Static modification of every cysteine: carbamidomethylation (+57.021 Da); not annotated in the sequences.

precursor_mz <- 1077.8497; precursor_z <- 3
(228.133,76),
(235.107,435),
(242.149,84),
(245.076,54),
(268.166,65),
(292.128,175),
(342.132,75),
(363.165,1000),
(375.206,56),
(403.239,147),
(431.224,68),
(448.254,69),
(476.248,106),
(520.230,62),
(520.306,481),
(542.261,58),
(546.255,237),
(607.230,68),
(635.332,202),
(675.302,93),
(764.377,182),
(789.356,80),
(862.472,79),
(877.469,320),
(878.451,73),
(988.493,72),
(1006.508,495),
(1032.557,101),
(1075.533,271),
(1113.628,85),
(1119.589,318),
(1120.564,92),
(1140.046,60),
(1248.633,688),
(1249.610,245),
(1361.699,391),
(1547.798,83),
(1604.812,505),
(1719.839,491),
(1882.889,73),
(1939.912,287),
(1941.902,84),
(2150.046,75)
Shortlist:
  AYQISQFDEPIGYN[Deamidated]GWIEIELEDGSTKK [98%]
PTMs: deamidation on N14
Chemical formula: C146H215N33O50
Calculated monoisotopic mass: 3230.5296 Da
Bond coverage: 18 of 27
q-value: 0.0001
Species: Streptococcus mutans
Order not shown by the fragments: A1-Y2, S5-D8, P10-I11, G24-K28
Identified fragments:
(228.133,76) ?,
(235.107,435) b2,
(242.149,84) int QI,
(245.076,54) int DE,
(268.166,65) int PIG,
(292.128,175) int YQ,
(342.132,75) ?,
(363.165,1000) b3,
(375.206,56) ?,
(403.239,147) ?,
(431.224,68) int PIGY,
(448.254,69) a4,
(476.248,106) b4,
(520.230,62) ?,
(520.306,481) y5,
(542.261,58) ?,
(546.255,237) b5-NH3,
(607.230,68) ?,
(635.332,202) y6,
(675.302,93) ?,
(764.377,182) y7,
(789.356,80) ?,
(862.472,79) ?,
(877.469,320) y8,
(878.451,73) ?,
(988.493,72) y9-H2O,
(1006.508,495) y9,
(1032.557,101) ?,
(1075.533,271) y19 2+,
(1113.628,85) ?,
(1119.589,318) y10,
(1120.564,92) ?,
(1140.046,60) y20 2+,
(1248.633,688) y11,
(1249.610,245) ?,
(1361.699,391) y12,
(1547.798,83) y13,
(1604.812,505) y14,
(1719.839,491) y15,
(1882.889,73) y16,
(1939.912,287) y17,
(1941.902,84) ?,
(2150.046,75) y19

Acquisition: The biological source of the sample is Streptococcus mutans serotype C. Experimental condition: material: cytoplasmic membrane; medium: Terleckyj defined medium; genotype: srtA deletion. The digest was prepared with trypsin. Acquisition was done on Q Exactive HF.